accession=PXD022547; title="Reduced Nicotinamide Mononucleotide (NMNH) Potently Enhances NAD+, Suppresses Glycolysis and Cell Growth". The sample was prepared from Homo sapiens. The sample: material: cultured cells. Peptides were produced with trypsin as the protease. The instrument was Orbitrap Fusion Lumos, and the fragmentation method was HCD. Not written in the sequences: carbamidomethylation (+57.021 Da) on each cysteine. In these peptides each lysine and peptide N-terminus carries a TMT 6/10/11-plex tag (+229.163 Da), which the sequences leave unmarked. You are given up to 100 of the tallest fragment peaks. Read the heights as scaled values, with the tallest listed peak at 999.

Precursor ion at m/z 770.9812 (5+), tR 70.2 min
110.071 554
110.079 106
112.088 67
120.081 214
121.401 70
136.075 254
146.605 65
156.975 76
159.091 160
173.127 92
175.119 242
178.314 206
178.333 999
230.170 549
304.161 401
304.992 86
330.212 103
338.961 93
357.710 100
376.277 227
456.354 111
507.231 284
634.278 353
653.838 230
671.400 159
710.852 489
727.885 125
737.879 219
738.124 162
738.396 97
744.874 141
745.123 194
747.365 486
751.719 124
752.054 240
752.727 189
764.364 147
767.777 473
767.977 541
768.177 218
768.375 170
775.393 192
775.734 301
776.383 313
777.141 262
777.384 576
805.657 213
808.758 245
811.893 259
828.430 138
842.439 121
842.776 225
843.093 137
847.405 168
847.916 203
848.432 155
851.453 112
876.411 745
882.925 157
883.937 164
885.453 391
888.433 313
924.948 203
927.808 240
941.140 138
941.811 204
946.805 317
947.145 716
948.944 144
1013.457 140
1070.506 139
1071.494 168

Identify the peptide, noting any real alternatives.
1. LAEQAERYDDMAAAMKAVTEQGHELSNEER (99%)

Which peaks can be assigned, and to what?
| m/z | ion |
|---|---|
| 110.071 | imm H |
| 112.088 | imm R-17 |
| 136.075 | imm Y |
| 175.119 | y1 |
| 230.170 | whole tag |
| 304.161 | y2 |
| 507.231 | y8^2+ |
| 634.278 | y5 |
| 671.400 | b4 |
| 710.852 | b10^2+ |
| 747.365 | y6 |
| 751.719 | b16^3+ |
| 752.054 | b16^3+ 13C |
| 764.364 | y13^2+ |
| 775.393 | b17^3+ |
| 775.734 | b17^3+ 13C |
| 776.383 | b11^2+ |
| 811.893 | b12^2+ |
| 847.405 | b13^2+ |
| 876.411 | y7 |
| 882.925 | b14^2+ |
| 927.808 | b21^3+ |
| 946.805 | b22^3+ |
| 947.145 | b22^3+ 13C |
| 1013.457 | y8 |
| 1070.506 | y9 |

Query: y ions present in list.
y1, y2, y5, y6, y7, y8, y9 and y13.

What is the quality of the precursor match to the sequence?
Taking 770.9806 as the calculated m/z, the error equals +0.7 ppm.

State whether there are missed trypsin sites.
2 in total, after R7 and K16.